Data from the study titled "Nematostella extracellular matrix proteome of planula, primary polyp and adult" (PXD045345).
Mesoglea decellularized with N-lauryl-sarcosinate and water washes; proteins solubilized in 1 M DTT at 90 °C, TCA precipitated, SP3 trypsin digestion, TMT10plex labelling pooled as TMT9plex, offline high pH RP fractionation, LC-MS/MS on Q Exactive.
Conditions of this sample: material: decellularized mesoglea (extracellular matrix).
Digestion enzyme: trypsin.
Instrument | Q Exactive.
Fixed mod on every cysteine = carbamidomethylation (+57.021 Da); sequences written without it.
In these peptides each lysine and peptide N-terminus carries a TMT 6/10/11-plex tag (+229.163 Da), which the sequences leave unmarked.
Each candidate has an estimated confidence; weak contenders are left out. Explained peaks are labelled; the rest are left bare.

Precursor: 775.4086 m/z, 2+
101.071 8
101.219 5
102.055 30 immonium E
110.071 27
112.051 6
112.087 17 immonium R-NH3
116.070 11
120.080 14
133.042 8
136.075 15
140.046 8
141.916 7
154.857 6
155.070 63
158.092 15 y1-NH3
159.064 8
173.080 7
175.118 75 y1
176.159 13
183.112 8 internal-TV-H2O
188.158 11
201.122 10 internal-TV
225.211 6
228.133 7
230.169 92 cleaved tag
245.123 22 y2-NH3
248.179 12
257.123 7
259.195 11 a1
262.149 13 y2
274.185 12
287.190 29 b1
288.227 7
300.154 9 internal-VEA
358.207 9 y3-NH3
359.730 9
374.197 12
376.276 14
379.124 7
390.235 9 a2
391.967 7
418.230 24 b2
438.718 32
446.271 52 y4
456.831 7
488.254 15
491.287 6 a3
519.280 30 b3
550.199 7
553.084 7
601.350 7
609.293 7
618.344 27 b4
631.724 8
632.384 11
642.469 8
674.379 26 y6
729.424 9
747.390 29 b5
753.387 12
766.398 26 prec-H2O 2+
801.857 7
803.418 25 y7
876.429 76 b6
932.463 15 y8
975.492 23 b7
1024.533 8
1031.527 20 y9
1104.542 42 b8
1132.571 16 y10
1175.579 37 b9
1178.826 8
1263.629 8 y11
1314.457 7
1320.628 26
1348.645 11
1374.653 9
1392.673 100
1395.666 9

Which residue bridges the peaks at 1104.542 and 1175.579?
Gap: 71.037 | Match: alanine (A) | Residue mass: 71.037

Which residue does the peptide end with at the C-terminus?
Arginine (R).

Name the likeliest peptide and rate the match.
GMTVEEVEALSR - almost certain, 99%

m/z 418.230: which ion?
The signal at m/z 418.230 corresponds to b2, namely the first 2 residues (GM), charge 1+.